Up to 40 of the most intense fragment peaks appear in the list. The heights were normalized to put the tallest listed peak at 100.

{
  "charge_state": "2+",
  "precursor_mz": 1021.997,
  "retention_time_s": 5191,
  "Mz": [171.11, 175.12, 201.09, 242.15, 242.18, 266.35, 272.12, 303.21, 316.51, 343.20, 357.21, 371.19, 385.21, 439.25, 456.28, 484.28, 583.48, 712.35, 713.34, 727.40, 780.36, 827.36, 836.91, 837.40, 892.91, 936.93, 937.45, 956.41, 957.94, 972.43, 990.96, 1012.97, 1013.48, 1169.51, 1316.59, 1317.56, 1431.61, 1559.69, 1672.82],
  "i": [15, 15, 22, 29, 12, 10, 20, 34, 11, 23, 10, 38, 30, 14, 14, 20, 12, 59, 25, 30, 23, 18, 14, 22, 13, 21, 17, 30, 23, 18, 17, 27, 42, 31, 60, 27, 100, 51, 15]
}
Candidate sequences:
1) VAAELKDFNVEDYMDRK [99%]
Intensity explained: 78% | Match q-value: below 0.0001 | Protein match: 3-oxoacyl-[acyl-carrier-protein] synthase 2 (BATR1942_03300, A0ABM5LV39) | Location: 50-66 | Organism: Bacillus atrophaeus | Order taken from the database: V1-A2, N9-V10, Y13-D15, R16-K17
Fragment ions: 171.11 b2+ | 201.09 int(AE) | 242.15 b3+ | 272.12 int(AAE) | 303.21 y2+ | 343.20 a4+ | 357.21 int(LKD) | 371.19 b4+ | 385.21 int(AAEL) | 456.28 a5+ | 484.28 b5+ | 712.35 y5+ | 727.40 b7+ | 780.36 y12++ | 827.36 y6+ | 836.91 y13++ | 892.91 y14-NH3++ | 936.93 y15++ | 956.41 y7+ | 1012.97 p-H2O++ | 1013.48 p-NH3++ | 1169.51 y9+ | 1316.59 y10+ | 1431.61 y11+ | 1559.69 y12+ | 1672.82 y13+

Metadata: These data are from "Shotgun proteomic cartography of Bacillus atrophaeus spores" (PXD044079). The specimen is from Bacillus atrophaeus ATCC 9372. The sample: strain: ATCC 9372; material: spores; extract: SDS-PAGE single band, trypsin digest. The proteins had been digested by trypsin. The instrument in this experiment was Q Exactive HF.